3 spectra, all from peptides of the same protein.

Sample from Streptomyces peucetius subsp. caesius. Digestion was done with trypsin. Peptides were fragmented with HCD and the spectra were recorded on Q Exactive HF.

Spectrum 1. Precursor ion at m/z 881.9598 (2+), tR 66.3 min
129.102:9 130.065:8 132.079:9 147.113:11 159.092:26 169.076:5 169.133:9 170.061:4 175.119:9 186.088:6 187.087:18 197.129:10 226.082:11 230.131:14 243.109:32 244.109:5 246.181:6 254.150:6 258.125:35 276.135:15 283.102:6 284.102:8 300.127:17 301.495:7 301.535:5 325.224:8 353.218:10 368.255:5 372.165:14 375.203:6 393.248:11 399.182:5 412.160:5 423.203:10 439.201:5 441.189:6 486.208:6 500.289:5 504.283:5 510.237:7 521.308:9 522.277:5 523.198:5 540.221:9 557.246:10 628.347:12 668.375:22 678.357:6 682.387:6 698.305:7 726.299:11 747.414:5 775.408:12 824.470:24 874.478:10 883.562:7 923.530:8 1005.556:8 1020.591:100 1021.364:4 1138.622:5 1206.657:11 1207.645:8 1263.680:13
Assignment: AWNQGWPVGVFQFVK (confident, 98%)
Ions assigned: y1-H2O 129.102, y1 147.113, imm W 159.092, internal-PV-CO 169.133, internal-QG 186.088, internal-PV 197.129, a2 230.131, internal-NQ 243.109, internal-GW 244.109, y2 246.181, internal-PVG 254.150, b2 258.125, internal-FQ 276.135, internal-PVGV 353.218, b3 372.165, internal-VFQ 375.203, y3 393.248, internal-FQF 423.203, internal-WNQG 486.208, internal-PVGVF 500.289, y4-NH3 504.283, y4 521.308, b5-NH3 540.221, b5 557.246, internal-PVGVFQ 628.347, y5 668.375, b6-NH3 726.299, y7 824.470, y8 923.530, y9 1020.591, y10 1206.657, y11 1263.680

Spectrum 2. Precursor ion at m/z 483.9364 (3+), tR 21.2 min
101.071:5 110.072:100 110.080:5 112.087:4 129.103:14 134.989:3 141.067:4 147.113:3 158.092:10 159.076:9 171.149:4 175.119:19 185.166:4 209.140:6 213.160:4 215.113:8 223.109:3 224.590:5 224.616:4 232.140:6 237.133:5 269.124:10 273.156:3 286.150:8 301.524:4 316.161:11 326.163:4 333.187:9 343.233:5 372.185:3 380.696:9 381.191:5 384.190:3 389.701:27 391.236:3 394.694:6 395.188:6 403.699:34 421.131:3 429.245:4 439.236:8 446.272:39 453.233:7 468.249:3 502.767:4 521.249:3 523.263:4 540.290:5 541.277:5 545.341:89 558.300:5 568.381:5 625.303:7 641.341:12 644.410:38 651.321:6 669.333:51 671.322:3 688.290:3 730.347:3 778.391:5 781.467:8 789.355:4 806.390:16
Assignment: ERPGTQHVVITGR (confident, 99%)
Ions assigned: imm Q 101.071, imm H 110.072, imm R-NH3 112.087, internal-GT-H2O 141.067, y1-NH3 158.092, internal-GT 159.076, y1 175.119, internal-VI-CO 185.166, internal-HV-CO 209.140, internal-VI 213.160, y2-NH3 215.113, y2 232.140, internal-HV 237.133, b2-NH3 269.124, b2 286.150, y3-NH3 316.161, b6-H2O²⁺ 326.163, y3 333.187, internal-PGTQ 384.190, y7²⁺ 391.236, b7-H2O²⁺ 394.694, b7-NH3²⁺ 395.188, b7²⁺ 403.699, y4-NH3 429.245, y4 446.272, b8²⁺ 453.233, b9²⁺ 502.767, internal-PGTQH 521.249, b5-H2O 523.263, b5 541.277, y5 545.341, a6 641.341, y6 644.410, b6-H2O 651.321, b6 669.333, a7 778.391, y7 781.467, b7 806.390

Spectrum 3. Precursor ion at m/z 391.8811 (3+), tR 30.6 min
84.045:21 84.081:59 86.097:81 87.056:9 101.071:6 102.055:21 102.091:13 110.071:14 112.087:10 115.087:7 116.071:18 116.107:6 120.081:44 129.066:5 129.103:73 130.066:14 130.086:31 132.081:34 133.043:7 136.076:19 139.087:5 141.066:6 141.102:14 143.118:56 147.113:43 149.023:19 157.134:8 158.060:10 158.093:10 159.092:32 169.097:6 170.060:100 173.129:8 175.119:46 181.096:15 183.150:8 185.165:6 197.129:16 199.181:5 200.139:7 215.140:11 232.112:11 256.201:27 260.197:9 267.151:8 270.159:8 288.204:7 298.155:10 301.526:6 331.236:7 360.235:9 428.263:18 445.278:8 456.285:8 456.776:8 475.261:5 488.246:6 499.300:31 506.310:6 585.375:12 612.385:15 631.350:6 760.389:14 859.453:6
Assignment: WKVGEENALK (confident, 99%)
Ions assigned: imm E-H2O 84.045, imm K-NH3 84.081, imm L/I 86.097, imm N 87.056, imm E 102.055, y1-H2O 129.103, y1-NH3 130.086, y1 147.113, b2²⁺ 158.093, imm W 159.092, y2 260.197, b2-NH3 298.155, y3 331.236, y4 445.278, y7 760.389, y8 859.453

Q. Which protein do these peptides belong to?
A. Cob(I)yrinic acid a,c-diamide adenosyltransferase (cobO, A0ABY6I384).

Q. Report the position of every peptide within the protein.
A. AWNQGWPVGVFQFVK (46-60), WKVGEENALK (64-73), ERPGTQHVVITGR (155-167).

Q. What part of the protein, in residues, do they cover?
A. covered=38; length=202 residues; coverage=19%